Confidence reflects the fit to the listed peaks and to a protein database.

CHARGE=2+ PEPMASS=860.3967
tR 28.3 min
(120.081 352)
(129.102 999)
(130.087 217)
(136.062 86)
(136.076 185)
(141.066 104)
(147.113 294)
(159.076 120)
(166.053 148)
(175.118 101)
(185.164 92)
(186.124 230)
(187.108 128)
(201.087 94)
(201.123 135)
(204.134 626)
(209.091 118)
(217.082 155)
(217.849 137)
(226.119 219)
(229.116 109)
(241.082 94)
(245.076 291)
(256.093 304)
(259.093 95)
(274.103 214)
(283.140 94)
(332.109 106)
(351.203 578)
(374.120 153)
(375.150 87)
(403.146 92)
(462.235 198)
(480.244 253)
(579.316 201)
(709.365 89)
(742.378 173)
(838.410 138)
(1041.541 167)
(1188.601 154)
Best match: ASDEEFGNKYVEFGK
Estimated confidence: firm
Modified residues: none; Formula: C77H110N18O27; Cleavages seen: 11 of 14; Neutral mass: 1718.779 Da; Order taken from the database: A1-S2, G7-K9
Peak annotations: 147.113 = y1, 204.134 = y2, 351.203 = y3, 480.244 = y4, 579.316 = y5, 742.378 = y6, 1041.541 = y9, 1188.601 = y10, 159.076 = b2, 274.103 = b3, 403.146 = b4, 129.102 = y1-H2O, 130.087 = y1-NH3, 186.124 = y2-H2O, 187.108 = y2-NH3, 462.235 = y4-H2O, 141.066 = b2-H2O, 256.093 = b3-H2O, 375.150 = a4, 201.123 = internal VE-CO, 217.082 = internal DE-CO, 229.116 = internal VE, 241.082 = internal EE-H2O, 245.076 = internal DE, 259.093 = internal EE, 332.109 = internal SDE, 374.120 = internal DEE, 120.081 = immonium F, 136.076 = immonium Y

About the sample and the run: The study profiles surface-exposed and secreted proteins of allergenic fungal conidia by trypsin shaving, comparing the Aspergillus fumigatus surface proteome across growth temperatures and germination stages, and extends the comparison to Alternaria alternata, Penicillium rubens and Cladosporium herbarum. Sample details: organism: Alternaria alternata; material: resting conidia. Peptides were produced with trypsin as the protease. Instrument = Q Exactive.